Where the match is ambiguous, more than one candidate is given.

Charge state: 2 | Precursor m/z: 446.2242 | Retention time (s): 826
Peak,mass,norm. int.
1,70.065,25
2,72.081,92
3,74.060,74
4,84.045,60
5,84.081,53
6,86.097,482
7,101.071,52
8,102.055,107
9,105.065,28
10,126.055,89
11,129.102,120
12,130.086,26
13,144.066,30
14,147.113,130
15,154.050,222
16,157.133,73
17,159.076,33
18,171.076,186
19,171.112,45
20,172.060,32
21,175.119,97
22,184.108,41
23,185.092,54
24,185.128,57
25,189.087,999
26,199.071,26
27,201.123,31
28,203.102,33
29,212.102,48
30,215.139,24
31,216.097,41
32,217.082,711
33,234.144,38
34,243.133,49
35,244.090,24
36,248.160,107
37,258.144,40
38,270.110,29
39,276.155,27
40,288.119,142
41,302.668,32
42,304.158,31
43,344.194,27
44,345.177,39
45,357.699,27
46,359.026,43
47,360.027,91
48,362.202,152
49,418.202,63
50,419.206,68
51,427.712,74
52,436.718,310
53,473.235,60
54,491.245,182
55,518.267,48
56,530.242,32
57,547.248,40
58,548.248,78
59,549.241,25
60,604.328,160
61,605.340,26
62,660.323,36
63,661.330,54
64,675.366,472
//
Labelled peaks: 147.113 y1 +K, 248.160 y2 +T, 362.202 y3 +N, 491.245 y4 +E, 604.328 y5 +L, 302.668 y5^2, 675.366 y6 +A, 217.082 b2 +SE, 288.119 b3 +A, 530.242 b5 +LE, 129.102 y1-H2O, 130.086 y1-NH3, 344.194 y3-H2O, 345.177 y3-NH3, 473.235 y4-H2O, 199.071 b2-H2O, 270.110 b3-H2O, 189.087 a2, 157.133 AL-CO internal, 185.128 AL internal, 215.139 LE-CO internal, 216.097 NT internal, 243.133 LE internal, 244.090 EN internal, 74.060 immonium T, 84.045 immonium E-H2O, 84.081 immonium K-NH3, 86.097 immonium L/I, 102.055 immonium E
Call: SEALENTK (0.99)
Modifications: none; Calculated monoisotopic mass: 890.4345 Da; Precursor error: -0.8 ppm; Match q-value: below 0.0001; From protein: Early endosome antigen 1 (EEA1, A0AAA9T7M1)

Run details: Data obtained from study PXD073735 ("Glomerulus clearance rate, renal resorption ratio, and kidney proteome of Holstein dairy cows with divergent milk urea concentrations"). Taxonomy: Bos taurus. The sample: strain: German Holstein; material: kidney cortex and medulla; medium: total mixed ration, 15% crude protein. The digest was prepared with trypsin. The data come from Q Exactive HF.